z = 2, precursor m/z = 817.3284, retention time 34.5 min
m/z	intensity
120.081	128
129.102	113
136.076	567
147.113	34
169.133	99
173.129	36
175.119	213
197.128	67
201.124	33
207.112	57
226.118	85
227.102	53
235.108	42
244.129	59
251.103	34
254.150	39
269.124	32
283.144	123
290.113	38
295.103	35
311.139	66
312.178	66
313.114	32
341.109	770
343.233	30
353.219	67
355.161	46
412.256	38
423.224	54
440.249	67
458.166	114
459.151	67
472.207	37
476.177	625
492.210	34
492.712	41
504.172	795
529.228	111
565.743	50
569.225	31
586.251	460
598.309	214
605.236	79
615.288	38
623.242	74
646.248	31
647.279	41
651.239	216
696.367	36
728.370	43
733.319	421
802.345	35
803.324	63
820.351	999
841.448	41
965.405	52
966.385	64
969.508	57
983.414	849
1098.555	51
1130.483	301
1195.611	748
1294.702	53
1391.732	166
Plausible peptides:
- [-17.0265]-QGGDYFYSFGGC[+57.0215]HR: 99%
Modified residues: cyclisation to pyroglutamate on the N-terminus and carbamidomethylation on C12
Precursor mass error: +0.4 ppm
Bonds covered: 10 of 13
Organism: Homo sapiens
Observed mass: 1632.642 Da
Residues whose order the peaks leave open: Q1-D4
Assignments:
120.081  imm F
136.076  imm Y
175.119  y(1)
207.112  internal-SF-CO
235.108  internal-SF
251.103  internal-YS
283.144  internal-YF-CO
311.139  internal-YF
312.178  y(2)
313.114  a(4)
341.109  b(4)
472.207  y(3)
476.177  a(5)
492.210  y(8)²⁺
492.712  y(8)²⁺+i
504.172  b(5)
529.228  y(4)
565.743  y(9)²⁺
569.225  y(5)-NH3
586.251  y(5)
623.242  a(6)
647.279  y(10)²⁺
651.239  b(6)
733.319  y(6)
802.345  y(7)-H2O
803.324  y(7)-NH3
820.351  y(7)
965.405  y(8)-H2O
966.385  y(8)-NH3
983.414  y(8)
1130.483  y(9)

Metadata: The biological source of the sample is Homo sapiens. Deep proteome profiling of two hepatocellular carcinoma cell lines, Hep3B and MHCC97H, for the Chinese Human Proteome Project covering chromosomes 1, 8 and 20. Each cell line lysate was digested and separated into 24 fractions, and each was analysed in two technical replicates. Experimental condition: run type: fraction series; strain: MHCC97H; material: cells; health: hepatocellular carcinoma; method: Q Exactive, data-dependent LC-MS/MS; fraction: fraction 7. Fragmentation method: HCD.